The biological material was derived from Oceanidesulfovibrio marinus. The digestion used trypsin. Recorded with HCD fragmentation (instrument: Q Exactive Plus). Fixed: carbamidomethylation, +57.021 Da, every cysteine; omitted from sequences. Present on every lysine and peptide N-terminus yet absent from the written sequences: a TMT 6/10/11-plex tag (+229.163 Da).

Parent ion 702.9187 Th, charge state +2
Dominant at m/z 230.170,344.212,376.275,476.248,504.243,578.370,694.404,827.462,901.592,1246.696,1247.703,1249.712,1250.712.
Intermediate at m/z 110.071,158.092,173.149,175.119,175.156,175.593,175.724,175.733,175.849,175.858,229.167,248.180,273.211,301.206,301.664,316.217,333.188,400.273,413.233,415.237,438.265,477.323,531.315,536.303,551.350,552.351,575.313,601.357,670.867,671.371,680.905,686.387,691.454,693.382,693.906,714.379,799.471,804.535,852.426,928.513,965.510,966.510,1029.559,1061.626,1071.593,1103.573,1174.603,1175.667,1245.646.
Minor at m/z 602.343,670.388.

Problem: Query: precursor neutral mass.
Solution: 1403.823 Da, obtained as 2 × (m/z − 1.00728).

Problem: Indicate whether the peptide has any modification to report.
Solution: Nope.

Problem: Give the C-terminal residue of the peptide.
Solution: K (lysine).

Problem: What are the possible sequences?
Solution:
  NCPLLTTK (confident, 99%)

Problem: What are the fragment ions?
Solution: 376.275: y1; 477.323: y2; 578.370: y3; 691.454: y4; 804.535: y5; 901.592: y6; 1061.626: y7; 531.315: y7++; 344.212: b1; 504.243: b2; 714.379: b4; 827.462: b5; 928.513: b6; 1029.559: b7; 316.217: a1; 476.248: a2; 686.387: a4; 799.471: a5; 693.906: precursor-H2O++; 694.404: precursor-NH3++; 230.170: intact tag

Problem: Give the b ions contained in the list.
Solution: b1, b2, b4, b5, b6 and b7.

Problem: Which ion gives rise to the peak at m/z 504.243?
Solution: Ion b2 is the peak at m/z 504.243: the first 2 residues (NC), charge 1+.